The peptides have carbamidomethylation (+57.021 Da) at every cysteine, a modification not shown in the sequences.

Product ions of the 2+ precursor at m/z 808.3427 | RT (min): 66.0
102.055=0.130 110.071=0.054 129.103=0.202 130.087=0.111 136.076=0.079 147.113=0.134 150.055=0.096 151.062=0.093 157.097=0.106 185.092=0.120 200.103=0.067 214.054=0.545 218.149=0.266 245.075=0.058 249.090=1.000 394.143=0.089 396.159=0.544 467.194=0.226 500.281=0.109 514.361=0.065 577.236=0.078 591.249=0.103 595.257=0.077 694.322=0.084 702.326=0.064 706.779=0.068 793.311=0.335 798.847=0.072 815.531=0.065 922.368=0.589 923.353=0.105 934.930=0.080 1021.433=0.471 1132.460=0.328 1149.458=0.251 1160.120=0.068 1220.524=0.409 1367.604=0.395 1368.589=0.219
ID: TM(+15.99)FAQVESDDEEAK (very strong, 99%)
Chemical formula: C66H102N16O29S; Mass error: -0.7 ppm; Bonds covered: 8 of 13; Protein: WD repeat-containing protein 70 (WDR70, Q9NW82); Position in protein: 631-644; Species: Homo sapiens; Precursor neutral mass: 1614.671 Da; Order not shown by the fragments: T1-M2, S8-E12
Assignments:
b2	249.090
y8	922.368
b3	396.159
y9	1021.433
y11	1220.524
y12	1367.604
y7	793.311
y10-NH3	1132.460
y2	218.149
b4	467.194
y1-H2O	129.103
y1	147.113
immonium E	102.055
b2-CH4SO	185.092
y1-NH3	130.087
b6	694.322
b5-H2O	577.236
b5	595.257
internal AQ	200.103
internal DE	245.075

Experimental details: The biological material was derived from Homo sapiens. Proteolytic enzyme: trypsin. Ion dissociation was performed by HCD.